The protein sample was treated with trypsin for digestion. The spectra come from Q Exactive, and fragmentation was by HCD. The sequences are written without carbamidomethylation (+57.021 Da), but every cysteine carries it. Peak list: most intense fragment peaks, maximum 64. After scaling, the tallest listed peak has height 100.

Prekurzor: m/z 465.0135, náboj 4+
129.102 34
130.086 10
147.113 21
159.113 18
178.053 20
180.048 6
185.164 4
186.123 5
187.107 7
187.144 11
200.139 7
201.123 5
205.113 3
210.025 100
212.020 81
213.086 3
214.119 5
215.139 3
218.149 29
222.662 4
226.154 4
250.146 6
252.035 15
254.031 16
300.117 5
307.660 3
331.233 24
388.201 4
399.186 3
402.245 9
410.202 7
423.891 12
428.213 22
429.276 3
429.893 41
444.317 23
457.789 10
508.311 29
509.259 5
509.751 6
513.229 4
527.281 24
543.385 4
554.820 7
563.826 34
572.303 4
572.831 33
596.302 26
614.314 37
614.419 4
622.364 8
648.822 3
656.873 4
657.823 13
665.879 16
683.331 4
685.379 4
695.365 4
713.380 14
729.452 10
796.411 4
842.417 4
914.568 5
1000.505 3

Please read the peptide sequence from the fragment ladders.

From precursor m/z 465.0135 and charge 4+, the neutral mass comes to 1856.025 Da.

y ladder, read from the C-terminal end, beginning with water plus a proton (19.018):
y1 147.113: +128.095 = K
y2 218.149: +71.036 = A
y3 331.233: +113.084 = L/I
y4 444.317: +113.084 = L/I
y5 543.385: +99.068 = V
y6 614.419: +71.034 = A
y7 729.452: +115.033 = D
y9 914.568: +185.116 = possibly G + K (order not shown)
Mass difference, last y ion to MH+: 942.46 = residues left unassigned

b fragments, read from the N-terminus, starting with one proton (1.007):
b2 226.154: +225.147 = possibly K + P (order not shown)
b4 428.213: +202.059 = possibly A + M, or D + S (order not shown)
b5 527.281: +99.068 = V
b6 614.314: +87.033 = S
b7 713.380: +99.066 = V
b8 842.417: +129.037 = E

Given the precursor mass, the b ion at 842.417 and the y ion at 914.568 break bonds that are 101.05 apart: T

Putting the steps together: [gap 225.147][gap 202.059]VSVET[gap 185.116]DAVLLAK. This is not a full sequence. Leu and Ile weigh the same, so both are written L.

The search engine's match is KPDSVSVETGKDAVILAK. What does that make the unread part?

KP accounts for the 225.147 gap (calc. 225.148).
DS accounts for the 202.059 gap (calc. 202.059).
GK accounts for the 185.116 gap (calc. 185.116).
Total: 1856.025 Da calculated, 1856.025 Da from the precursor.

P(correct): 0.99
Annotated peaks: 147.11 = y1 | 218.15 = y2 | 331.23 = y3 | 444.32 = y4 | 222.66 = y4++ | 543.39 = y5 | 614.42 = y6 | 729.45 = y7 | 429.28 = y8++ | 914.57 = y9 | 457.79 = y9++ | 508.31 = y10++ | 572.83 = y11++ | 622.36 = y12++ | 665.88 = y13++ | 226.15 = b2 | 428.21 = b4 | 527.28 = b5 | 614.31 = b6 | 307.66 = b6++ | 713.38 = b7 | 842.42 = b8 | 657.82 = b13++ | 129.10 = y1-H2O | 130.09 = y1-NH3 | 200.14 = y2-H2O | 201.12 = y2-NH3 | 563.83 = y11-H2O++ | 656.87 = y13-H2O++ | 410.20 = b4-H2O | 596.30 = b6-H2O | 695.37 = b7-H2O | 648.82 = b13-H2O++ | 159.11 = int SV-CO | 186.12 = int GK | 187.11 = int SV | 213.09 = int PD | 300.12 = int PDS | 399.19 = int PDSV